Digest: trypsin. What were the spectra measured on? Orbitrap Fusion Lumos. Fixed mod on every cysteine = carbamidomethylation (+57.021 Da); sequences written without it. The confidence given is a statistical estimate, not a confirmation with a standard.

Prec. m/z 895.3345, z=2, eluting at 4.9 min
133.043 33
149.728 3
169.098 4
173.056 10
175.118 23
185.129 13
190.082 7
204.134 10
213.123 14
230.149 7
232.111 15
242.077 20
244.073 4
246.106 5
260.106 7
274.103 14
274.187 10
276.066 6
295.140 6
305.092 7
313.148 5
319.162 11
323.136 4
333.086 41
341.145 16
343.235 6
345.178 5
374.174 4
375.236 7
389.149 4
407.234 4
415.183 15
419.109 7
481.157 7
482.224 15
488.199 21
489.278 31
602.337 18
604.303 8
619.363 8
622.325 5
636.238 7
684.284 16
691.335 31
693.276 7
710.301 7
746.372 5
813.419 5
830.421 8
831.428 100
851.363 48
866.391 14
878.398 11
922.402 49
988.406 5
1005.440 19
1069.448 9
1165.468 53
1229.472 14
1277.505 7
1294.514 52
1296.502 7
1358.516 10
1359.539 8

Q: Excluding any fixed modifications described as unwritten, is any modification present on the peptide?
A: Yes, namely oxidation on M7.

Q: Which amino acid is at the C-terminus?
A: R (arginine).

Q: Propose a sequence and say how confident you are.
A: GDCVECM(ox)ACSDNTVR - high, 99%

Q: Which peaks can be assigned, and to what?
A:
175.12  y1
274.19  y2
375.24  y3
489.28  y4
604.30  y5
691.34  y6
851.36  y7
922.40  y8
1069.45  y9
1229.47  y10
1358.52  y11
173.06  b2
333.09  b3
1005.44  y9-CH4SO
1165.47  y10-CH4SO
1294.51  y11-CH4SO
305.09  a3
389.15  internal-CVE
133.04  immonium C(cam)

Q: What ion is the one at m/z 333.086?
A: m/z 333.086 is b3: the first 3 residues (GDC), charge 1+.

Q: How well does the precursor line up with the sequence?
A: Calculation gives m/z 895.3340, hence an error of +0.5 ppm.

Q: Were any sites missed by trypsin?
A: No.